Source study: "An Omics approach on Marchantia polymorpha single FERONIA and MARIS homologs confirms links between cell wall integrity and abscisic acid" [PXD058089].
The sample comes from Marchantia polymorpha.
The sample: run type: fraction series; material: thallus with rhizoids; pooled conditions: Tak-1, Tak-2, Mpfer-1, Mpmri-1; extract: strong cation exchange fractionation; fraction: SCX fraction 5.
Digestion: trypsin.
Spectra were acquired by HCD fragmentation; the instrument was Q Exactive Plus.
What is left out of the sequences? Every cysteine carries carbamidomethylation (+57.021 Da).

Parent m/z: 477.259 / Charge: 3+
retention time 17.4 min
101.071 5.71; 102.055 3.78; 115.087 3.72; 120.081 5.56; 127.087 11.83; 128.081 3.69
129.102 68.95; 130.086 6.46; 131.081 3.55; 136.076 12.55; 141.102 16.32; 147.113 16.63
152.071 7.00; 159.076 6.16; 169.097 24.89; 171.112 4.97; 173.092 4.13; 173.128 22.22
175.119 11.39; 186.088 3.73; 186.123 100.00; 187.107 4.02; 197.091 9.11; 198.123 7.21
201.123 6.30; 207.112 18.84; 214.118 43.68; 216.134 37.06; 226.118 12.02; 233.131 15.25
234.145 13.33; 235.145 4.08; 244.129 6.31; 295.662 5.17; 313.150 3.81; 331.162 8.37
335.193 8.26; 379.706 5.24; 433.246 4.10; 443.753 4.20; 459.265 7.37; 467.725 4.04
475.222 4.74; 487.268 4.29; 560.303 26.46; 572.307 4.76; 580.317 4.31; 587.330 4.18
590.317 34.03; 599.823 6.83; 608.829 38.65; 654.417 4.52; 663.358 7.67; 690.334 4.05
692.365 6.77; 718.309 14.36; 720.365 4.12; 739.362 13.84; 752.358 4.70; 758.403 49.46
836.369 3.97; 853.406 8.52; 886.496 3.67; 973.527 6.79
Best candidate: NVGSVSKPAPGTTSK
How sure: high
Modifications: none
Theoretical neutral mass: 1428.7573 Da
Share of listed intensity explained: 66%
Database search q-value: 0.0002
Neutral mass: 1428.755 Da
Stretches of unproven order: N1-V2, S4-V5, P8-A9, P10-T12
What each peak is: 129.102 -> y1-H2O, 130.086 -> y1-NH3, 131.081 -> int GT-CO, 141.102 -> int PA-CO, 147.113 -> y1, 159.076 -> int GT, 169.097 -> int PA, 186.123 -> a2, 187.107 -> int SV, 197.091 -> b2-NH3, 214.118 -> b2, 216.134 -> y2-H2O, 226.118 -> int APG, 234.145 -> y2, 244.129 -> int VGS, 295.662 -> y6++, 331.162 -> int GSVS, 335.193 -> y3, 379.706 -> y8++, 443.753 -> y9++, 487.268 -> y10++, 572.307 -> y6-H2O, 580.317 -> y12++, 590.317 -> y6, 599.823 -> y13-H2O++, 608.829 -> y13++, 758.403 -> y8, 886.496 -> y9, 973.527 -> y10